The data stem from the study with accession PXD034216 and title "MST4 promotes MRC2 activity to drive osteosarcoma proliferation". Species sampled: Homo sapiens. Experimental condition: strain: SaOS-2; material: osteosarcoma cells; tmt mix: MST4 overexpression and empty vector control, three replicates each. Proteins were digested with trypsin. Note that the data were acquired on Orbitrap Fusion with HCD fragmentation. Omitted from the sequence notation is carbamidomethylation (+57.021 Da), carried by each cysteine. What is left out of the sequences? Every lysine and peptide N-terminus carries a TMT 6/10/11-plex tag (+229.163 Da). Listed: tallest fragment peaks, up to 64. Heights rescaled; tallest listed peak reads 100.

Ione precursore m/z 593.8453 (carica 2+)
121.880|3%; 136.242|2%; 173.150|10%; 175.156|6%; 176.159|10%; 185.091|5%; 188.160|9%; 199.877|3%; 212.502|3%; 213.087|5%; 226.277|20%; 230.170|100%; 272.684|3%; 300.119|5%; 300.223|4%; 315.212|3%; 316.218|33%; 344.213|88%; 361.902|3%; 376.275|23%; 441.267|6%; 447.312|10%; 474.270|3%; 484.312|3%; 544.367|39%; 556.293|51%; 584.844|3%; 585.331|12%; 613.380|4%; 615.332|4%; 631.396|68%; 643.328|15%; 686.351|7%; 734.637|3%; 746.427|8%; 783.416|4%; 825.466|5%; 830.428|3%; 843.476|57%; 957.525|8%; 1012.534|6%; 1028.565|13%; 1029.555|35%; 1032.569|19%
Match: NPDSPAK (99%)
Modified residues: only the fixed ones | Monoisotopic mass: 1185.6759 Da | Bonds covered: 6 of 6 | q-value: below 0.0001 | From protein: Small ribosomal subunit protein uS15m (MRPS15, P82914) | Neutral mass: 1185.676 Da
Ion assignments: [(185.091, "internal SP"), (213.087, "internal PD"), (230.170, "intact tag"), (300.119, "internal PDS"), (316.218, "a(1)"), (344.213, "b(1)"), (376.275, "y(1)"), (441.267, "b(2)"), (447.312, "y(2)"), (544.367, "y(3)"), (556.293, "b(3)"), (584.844, "p-H2O^2"), (585.331, "p-NH3^2"), (613.380, "y(4)-H2O"), (615.332, "a(4)"), (631.396, "y(4)"), (643.328, "b(4)"), (746.427, "y(5)"), (825.466, "y(6)-H2O"), (843.476, "y(6)")]